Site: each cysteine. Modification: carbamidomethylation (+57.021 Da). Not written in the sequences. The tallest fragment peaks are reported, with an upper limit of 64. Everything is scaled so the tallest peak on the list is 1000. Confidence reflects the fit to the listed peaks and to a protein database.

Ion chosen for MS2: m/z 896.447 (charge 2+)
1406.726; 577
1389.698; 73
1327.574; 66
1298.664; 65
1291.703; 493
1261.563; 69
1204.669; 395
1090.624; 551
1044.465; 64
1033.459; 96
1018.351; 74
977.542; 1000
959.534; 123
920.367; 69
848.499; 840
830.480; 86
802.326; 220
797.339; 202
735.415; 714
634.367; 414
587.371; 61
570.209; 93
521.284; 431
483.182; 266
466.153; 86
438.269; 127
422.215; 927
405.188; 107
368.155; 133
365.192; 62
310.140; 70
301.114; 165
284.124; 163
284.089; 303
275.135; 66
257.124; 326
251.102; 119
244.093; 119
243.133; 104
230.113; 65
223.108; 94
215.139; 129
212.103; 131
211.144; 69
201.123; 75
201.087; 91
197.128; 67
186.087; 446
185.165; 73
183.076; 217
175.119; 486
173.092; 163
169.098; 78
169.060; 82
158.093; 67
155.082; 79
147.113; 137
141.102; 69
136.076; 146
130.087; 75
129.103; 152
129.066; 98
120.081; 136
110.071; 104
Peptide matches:
#1 EAGQDSNLELTLVGW(kyn)R: 90%
Modifications: oxidation to kynurenine on W15; Elemental formula: C76H122N22O28; Calculated monoisotopic mass: 1790.8799 Da; Intensity explained: 74%; Bond coverage: 13 of 15; Organism: Spodoptera frugiperda; Order not shown by the fragments: E1-A2, G3-Q4
Peaks accounted for:
  977.542 y8
  422.215 y3
  848.499 y7
  735.415 y6
  1406.726 y12
  1090.624 y9
  1291.703 y11
  175.119 y1
  186.087 int(GQ)
  521.284 y4
  634.367 y5
  1204.669 y10
  257.124 int(AGQ)
  483.182 b5-H2O
  183.076 b2-H2O
  797.339 b8-H2O
  301.114 int(GQD)
  173.092 a2
  368.155 b4-H2O
  215.139 int(LT)
  959.534 y8-H2O
  244.093 int(QD)
  405.188 y3-NH3
  243.133 int(LE)
  129.066 int(AG)
  201.087 b2
  1389.698 y12-NH3
  197.128 int(LT-H2O)
  158.093 y1-NH3
  230.113 a3
  365.192 y2

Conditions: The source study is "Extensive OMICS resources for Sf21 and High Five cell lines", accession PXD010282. Species listed for the study: Spodoptera frugiperda and Trichoplusia ni. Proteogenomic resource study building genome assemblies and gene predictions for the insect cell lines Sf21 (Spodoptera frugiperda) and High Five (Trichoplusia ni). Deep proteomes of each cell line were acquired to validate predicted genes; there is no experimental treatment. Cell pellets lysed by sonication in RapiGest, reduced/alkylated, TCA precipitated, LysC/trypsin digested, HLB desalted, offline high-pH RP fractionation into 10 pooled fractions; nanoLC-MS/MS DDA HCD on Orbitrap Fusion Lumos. The sample: strain: Sf21; material: cells; extract: tryptic peptides, high pH reversed-phase prefractionated; method: MaxQuant Andromeda peak list, HCD FTMS. Protease used: trypsin. Peaks come from MaxQuant's processed lists, in which most multiply charged fragments are given as 1+.